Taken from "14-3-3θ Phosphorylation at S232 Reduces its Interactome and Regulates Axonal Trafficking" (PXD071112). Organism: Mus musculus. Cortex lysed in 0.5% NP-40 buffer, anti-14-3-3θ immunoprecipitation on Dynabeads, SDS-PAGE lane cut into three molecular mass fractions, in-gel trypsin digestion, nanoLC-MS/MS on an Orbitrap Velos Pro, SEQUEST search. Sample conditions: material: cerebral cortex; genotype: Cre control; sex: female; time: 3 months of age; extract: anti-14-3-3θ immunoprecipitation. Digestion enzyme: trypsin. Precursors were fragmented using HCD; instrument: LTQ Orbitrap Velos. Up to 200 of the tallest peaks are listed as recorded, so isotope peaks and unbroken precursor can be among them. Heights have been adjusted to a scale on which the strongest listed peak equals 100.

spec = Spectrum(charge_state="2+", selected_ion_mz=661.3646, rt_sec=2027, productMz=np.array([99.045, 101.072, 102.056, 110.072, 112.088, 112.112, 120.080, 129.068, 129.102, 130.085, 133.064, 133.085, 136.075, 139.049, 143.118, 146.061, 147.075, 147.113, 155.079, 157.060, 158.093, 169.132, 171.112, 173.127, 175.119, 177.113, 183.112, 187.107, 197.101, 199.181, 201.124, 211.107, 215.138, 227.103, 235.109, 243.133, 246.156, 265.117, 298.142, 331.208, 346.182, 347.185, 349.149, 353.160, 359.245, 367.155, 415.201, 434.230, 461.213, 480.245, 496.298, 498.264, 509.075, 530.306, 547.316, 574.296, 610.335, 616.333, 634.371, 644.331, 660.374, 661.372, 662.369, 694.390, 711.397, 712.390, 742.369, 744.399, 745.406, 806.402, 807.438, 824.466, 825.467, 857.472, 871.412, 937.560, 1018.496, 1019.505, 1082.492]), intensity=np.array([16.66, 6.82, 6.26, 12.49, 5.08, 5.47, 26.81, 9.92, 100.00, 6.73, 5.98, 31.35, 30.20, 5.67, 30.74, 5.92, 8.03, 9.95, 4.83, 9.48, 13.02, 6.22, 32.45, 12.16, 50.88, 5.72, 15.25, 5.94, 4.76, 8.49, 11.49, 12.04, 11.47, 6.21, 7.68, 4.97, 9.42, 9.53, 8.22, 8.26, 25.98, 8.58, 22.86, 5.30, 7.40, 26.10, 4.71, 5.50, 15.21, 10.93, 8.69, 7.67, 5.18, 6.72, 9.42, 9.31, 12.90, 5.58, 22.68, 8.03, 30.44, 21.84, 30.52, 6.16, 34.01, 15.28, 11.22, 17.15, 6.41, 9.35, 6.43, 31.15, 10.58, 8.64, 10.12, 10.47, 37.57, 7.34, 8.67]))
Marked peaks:
mz,ion
175.119,y1+
246.156,y2+
359.245,y3+
496.298,y4+
610.335,y5+
711.397,y6+
824.466,y7+
937.560,y8+
211.107,b2+
298.142,b3+
498.264,b5+
712.390,b7+
158.093,y1-NH3+
807.438,y7-NH3+
547.316,y10-H2O++
367.155,b4-H2O+
480.245,b5-H2O+
694.390,b7-H2O+
183.112,a2+
353.160,int TNH
101.072,Q immonium
110.072,H immonium
112.088,R-NH3 immonium
825.467,y7+ M+1
Shortlist:
  [Gln->pyro-Glu]-QVSSLLTNHLAR, 0.99
Modified residues: cyclisation to pyroglutamate on the N-terminus
Molecular formula: C57H96N18O18
Error: -0.3 ppm
Matched intensity: 30%
Cleavages seen: 10 of 11
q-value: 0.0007
Source protein: HECT domain E3 ubiquitin protein ligase 4 (Hectd4, E9Q2E4)
Location: 1778-1789
Observed mass: 1320.715 Da
Residues the ladder does not order: Q1-V2